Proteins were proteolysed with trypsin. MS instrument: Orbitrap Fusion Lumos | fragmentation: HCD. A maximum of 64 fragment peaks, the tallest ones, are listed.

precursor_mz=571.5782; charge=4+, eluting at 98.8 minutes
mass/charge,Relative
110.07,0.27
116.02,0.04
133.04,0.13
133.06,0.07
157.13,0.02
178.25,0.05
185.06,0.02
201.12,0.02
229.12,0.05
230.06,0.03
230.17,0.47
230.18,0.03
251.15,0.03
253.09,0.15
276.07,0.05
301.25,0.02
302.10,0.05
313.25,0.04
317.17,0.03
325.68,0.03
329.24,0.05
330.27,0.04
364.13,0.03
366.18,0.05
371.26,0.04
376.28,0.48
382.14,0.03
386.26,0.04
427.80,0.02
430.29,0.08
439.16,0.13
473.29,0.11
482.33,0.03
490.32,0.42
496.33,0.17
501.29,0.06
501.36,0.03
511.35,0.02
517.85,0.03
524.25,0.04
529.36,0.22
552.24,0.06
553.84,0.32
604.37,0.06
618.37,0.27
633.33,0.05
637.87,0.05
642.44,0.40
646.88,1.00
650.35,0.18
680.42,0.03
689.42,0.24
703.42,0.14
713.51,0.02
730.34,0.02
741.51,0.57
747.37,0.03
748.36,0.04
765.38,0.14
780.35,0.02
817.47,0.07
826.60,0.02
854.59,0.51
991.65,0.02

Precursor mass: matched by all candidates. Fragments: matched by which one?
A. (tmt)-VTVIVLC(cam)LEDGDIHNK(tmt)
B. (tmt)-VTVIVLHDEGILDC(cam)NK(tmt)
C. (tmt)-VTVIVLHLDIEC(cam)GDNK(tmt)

Select B ((tmt)-VTVIVLHDEGILDC(cam)NK(tmt)). Number of matched b and y ions: 8 for A, 18 for B and 10 for C.

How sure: high, 99%
Identified fragments: 110.07 -> imm. H; 133.04 -> imm. C(cam); 201.12 -> int(TV); 229.12 -> int(LD); 230.17 -> whole tag; 251.15 -> int(LH); 253.09 -> int(HD); 276.07 -> int(DC(cam)); 301.25 -> a1; 302.10 -> int(DEG); 317.17 -> y3-NH3²⁺; 325.68 -> y3²⁺; 329.24 -> b1; 364.13 -> int(HDE-H2O); 366.18 -> int(LHD); 376.28 -> y1; 382.14 -> int(HDE); 430.29 -> b2; 439.16 -> int(HDEG); 473.29 -> y2-NH3; 490.32 -> y2; 496.33 -> b7²⁺; 501.36 -> a3; 511.35 -> b3-H2O; 529.36 -> b3; 553.84 -> b8²⁺; 618.37 -> b9²⁺; 633.33 -> y3-NH3; 637.87 -> b10-H2O²⁺; 642.44 -> b4; 646.88 -> b10²⁺; 650.35 -> y3; 703.42 -> b11²⁺; 713.51 -> a5; 741.51 -> b5; 747.37 -> y4-H2O; 748.36 -> y4-NH3; 765.38 -> y4; 817.47 -> b13²⁺; 826.60 -> a6; 854.59 -> b6; 991.65 -> b7